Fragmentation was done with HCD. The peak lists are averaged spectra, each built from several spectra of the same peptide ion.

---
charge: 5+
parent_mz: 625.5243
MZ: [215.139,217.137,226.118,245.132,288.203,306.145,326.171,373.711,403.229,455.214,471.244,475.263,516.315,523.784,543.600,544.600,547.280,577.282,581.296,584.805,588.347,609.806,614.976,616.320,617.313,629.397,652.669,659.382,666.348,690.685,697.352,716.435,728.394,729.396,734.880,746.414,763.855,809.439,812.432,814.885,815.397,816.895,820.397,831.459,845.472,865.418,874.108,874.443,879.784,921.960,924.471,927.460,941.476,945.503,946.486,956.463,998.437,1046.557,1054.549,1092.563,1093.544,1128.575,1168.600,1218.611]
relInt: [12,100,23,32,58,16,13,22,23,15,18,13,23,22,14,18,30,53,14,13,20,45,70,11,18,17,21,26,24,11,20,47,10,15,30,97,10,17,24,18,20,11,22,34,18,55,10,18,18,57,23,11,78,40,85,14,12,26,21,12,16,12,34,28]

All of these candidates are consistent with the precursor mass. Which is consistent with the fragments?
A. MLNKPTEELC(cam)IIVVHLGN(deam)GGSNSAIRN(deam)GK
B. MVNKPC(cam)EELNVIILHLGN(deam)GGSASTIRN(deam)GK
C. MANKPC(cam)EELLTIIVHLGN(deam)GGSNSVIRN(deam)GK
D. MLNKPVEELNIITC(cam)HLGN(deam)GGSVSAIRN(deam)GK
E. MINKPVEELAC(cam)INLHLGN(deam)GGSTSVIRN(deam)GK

The answer is MLNKPVEELNIITC(cam)HLGN(deam)GGSVSAIRN(deam)GK, option D.

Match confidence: 99%
Labelled peaks:
215.139 → internal IT
217.137 → a(2)
245.132 → b(2)
326.171 → internal PVE
373.711 → y(7)^2+
455.214 → internal PVEE
471.244 → b(8)^2+
475.263 → y(4)
523.784 → y(11)^2+
543.600 → y(16)^3+
577.282 → y(17)^3+
581.296 → y(12)^2+
584.805 → b(10)^2+
588.347 → y(5)
609.806 → y(13)^2+
614.976 → y(18)^3+
652.669 → y(19)^3+
659.382 → y(6)
666.348 → y(14)^2+
690.685 → y(20)^3+
729.396 → y(7)-17
734.880 → y(15)^2+
746.414 → y(7)
812.432 → b(7)
814.885 → y(16)^2+
815.397 → y(16)^2+ 13C
865.418 → y(17)^2+
879.784 → y(25)^3+
921.960 → y(18)^2+
941.476 → b(8)
1046.557 → y(11)
1054.549 → b(9)
1168.600 → b(10)
1218.611 → y(13)